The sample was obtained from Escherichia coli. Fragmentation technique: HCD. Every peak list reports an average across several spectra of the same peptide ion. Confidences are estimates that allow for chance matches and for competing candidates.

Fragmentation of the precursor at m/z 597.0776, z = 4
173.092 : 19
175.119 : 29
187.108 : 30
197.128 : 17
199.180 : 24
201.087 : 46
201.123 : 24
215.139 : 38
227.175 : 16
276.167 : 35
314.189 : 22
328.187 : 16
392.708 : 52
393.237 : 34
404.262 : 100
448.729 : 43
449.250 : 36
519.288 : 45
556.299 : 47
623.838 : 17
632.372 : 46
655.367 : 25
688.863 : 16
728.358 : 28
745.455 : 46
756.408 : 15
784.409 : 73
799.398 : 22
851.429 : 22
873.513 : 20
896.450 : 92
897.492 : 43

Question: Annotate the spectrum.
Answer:
- int(LL-CO), 199.180
- int(LL), 227.175
- b5 2+, 328.187
- b6 2+, 392.708
- b3, 393.237
- y3, 404.262
- b7 2+, 449.250
- y4, 519.288
- b4, 556.299
- y11 2+, 623.838
- y5, 632.372
- b5, 655.367
- y6, 745.455
- a6, 756.408
- b6, 784.409
- y7, 873.513
- b7, 897.492

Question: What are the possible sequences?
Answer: VRHYVELLEGTNTQLLDTRK (prob. 99%)

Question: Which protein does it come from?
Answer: Nicotinate-nucleotide pyrophosphorylase [carboxylating] (nadC, P30011), residues 135 to 154.